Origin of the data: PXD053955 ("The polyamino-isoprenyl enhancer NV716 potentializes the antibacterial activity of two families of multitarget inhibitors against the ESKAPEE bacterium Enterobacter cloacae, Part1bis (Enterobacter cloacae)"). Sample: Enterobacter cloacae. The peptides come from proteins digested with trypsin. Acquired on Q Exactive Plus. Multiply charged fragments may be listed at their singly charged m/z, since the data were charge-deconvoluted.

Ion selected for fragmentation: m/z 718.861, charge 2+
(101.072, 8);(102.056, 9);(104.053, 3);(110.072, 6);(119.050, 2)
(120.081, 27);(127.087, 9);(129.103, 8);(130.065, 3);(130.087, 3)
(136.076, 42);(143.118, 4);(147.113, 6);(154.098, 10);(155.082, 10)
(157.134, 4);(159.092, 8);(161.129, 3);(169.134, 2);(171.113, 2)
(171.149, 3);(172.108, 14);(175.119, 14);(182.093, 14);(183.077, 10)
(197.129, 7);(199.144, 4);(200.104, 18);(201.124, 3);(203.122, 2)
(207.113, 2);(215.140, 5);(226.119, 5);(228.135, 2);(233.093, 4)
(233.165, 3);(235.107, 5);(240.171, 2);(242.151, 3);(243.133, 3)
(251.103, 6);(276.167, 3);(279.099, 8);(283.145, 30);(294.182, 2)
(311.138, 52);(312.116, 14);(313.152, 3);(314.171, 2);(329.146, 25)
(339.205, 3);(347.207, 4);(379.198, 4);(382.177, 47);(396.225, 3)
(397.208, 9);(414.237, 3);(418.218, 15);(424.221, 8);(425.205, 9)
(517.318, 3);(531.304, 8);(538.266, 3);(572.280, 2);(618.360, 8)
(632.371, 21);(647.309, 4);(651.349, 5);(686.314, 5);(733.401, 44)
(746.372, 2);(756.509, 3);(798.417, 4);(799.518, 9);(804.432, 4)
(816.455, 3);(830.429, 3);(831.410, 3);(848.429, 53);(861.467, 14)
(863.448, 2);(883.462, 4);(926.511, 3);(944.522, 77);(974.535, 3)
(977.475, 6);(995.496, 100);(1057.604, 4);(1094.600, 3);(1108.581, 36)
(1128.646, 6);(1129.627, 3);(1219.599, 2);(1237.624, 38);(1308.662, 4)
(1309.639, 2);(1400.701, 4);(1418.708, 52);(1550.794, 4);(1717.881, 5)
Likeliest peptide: QAEIFDTTIGWR
Estimated probability: 85%
Other possibilities: QAEIFDTTLGWR, 15%
Modified residues: none; Theoretical neutral mass: 1435.7096 Da; Share of listed intensity explained: 50%; Measured neutral mass: 1435.707 Da
Assigned peaks, taking the likeliest candidate:
m/z 995.496: y8
m/z 848.429: y7
m/z 311.138: b3-H2O
m/z 733.401: y6
m/z 1237.624: y10
m/z 1108.581: y9
m/z 120.081: imm. F
m/z 329.146: b3
m/z 200.104: b2
m/z 418.218: y3
m/z 175.119: y1
m/z 172.108: a2
m/z 182.093: b2-H2O
m/z 312.116: b3-NH3
m/z 183.077: b2-NH3
m/z 102.056: imm. E
m/z 425.205: b4-NH3
m/z 531.304: y4
m/z 424.221: b4-H2O
m/z 159.092: imm. W
m/z 101.072: a1
m/z 197.129: int TI-H2O
m/z 215.140: int TI
m/z 686.314: b6-H2O
m/z 1308.662: y11
m/z 143.118: int IG-CO
m/z 243.133: int EI
m/z 314.171: int AEI
m/z 171.113: int IG